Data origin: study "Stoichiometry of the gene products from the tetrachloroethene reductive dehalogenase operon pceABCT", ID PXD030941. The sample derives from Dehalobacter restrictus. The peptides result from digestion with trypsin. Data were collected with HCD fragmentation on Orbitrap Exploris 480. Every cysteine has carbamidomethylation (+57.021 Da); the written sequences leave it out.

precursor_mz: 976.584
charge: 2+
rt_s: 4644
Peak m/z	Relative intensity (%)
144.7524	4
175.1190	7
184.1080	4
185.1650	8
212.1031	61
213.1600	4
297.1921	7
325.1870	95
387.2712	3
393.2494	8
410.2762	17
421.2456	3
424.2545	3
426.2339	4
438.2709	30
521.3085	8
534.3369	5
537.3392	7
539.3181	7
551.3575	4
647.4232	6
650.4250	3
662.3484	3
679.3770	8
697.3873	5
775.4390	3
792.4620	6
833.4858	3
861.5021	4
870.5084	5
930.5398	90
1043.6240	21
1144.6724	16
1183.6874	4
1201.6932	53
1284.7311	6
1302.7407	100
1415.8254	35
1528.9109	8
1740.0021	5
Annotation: 1302.74 y12; 325.19 internal PNL; 930.54 y8; 212.10 internal PN; 1201.69 y11; 1415.83 y13; 438.27 internal PNLI; 1043.62 y9; 1144.67 y10; 1528.91 y14; 185.17 a2; 537.34 b5; 539.32 internal PNLIT; 175.12 y1; 1284.73 y12-18; 647.42 y5; 1740.00 y16; 870.51 y16(2+); 534.34 y4; 861.50 y16-18(2+); 184.11 internal PN-28; 213.16 b2; 1183.69 y11-18; 424.25 b4; 650.43 b6; 387.27 y3; 833.49 y7
Candidate: LVPNLITGTLPGELFVIR
Posterior probability: 99%
Competing matches: none
Modified residues: none; Organism: Dehalobacter restrictus